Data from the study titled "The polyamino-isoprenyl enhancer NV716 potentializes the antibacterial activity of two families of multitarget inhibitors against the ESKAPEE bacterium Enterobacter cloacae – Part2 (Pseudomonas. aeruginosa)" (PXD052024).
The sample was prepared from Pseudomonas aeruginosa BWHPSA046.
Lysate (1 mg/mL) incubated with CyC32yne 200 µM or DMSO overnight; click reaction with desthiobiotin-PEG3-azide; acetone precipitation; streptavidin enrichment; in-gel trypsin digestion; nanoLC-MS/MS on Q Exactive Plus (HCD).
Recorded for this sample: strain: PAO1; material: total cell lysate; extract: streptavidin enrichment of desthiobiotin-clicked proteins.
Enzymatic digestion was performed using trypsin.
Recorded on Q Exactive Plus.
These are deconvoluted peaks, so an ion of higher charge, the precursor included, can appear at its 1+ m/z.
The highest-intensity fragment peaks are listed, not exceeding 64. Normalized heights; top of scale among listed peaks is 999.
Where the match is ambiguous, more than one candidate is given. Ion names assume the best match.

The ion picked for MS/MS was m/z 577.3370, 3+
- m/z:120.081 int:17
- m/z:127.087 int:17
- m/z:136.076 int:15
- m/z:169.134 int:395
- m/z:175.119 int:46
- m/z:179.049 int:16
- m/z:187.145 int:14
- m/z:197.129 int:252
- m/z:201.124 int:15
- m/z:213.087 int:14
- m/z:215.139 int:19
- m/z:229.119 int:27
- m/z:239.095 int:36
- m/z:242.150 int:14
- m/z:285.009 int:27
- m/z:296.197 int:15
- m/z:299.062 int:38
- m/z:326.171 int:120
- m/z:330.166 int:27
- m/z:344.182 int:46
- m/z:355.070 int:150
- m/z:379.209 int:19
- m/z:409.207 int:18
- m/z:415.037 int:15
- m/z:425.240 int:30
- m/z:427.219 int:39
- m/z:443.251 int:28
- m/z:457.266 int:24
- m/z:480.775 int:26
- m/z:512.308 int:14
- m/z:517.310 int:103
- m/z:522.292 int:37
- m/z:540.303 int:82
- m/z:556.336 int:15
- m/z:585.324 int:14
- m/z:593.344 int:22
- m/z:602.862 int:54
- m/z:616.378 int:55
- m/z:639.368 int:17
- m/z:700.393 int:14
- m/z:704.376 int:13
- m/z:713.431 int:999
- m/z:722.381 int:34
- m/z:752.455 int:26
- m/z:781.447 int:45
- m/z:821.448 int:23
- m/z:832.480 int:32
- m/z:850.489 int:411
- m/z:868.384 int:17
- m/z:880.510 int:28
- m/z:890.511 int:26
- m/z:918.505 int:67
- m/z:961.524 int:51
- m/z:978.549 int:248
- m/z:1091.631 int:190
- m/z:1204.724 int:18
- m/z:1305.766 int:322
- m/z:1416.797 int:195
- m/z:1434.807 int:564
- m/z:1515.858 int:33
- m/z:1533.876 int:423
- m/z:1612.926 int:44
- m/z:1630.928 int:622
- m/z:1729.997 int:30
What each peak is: 175.119 is y1 | 517.310 is y4 | 616.378 is y5 | 713.431 is y6 | 850.489 is y7 | 978.549 is y8 | 1091.631 is y9 | 1204.724 is y10 | 602.862 is y10(2+) | 1305.766 is y11 | 1434.807 is y12 | 1533.876 is y13 | 1630.928 is y14 | 197.129 is b2 | 296.197 is b3 | 425.240 is b4 | 639.368 is b6 | 752.455 is b7 | 880.510 is b8 | 832.480 is y7-H2O | 961.524 is y8-NH3 | 480.775 is y8-H2O(2+) | 1416.797 is y12-H2O | 1515.858 is y13-H2O | 1612.926 is y14-H2O | 169.134 is a2 | 1729.997 is precursor | 187.145 is internal TL-CO | 201.124 is internal VT | 215.139 is internal TL | 229.119 is internal VE | 242.150 is internal IQ | 326.171 is internal PVE | 330.166 is internal VET | 344.182 is internal ETL | 379.209 is internal IQH | 427.219 is internal PVET | 443.251 is internal VETL | 457.266 is internal ETLI | 540.303 is internal PVETL
Likeliest peptide: VPVETLIQHPVTQLR
Assignment confidence: 99%
Chemical formula: C78H132N22O22
Calculated monoisotopic mass: 1728.9887 Da
Precursor error: +0.3 ppm
Explained intensity: 89%
Cleavages seen: 12 of 14
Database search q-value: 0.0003
Neutral mass: 1728.989 Da
Order not shown by the fragments: T12-L14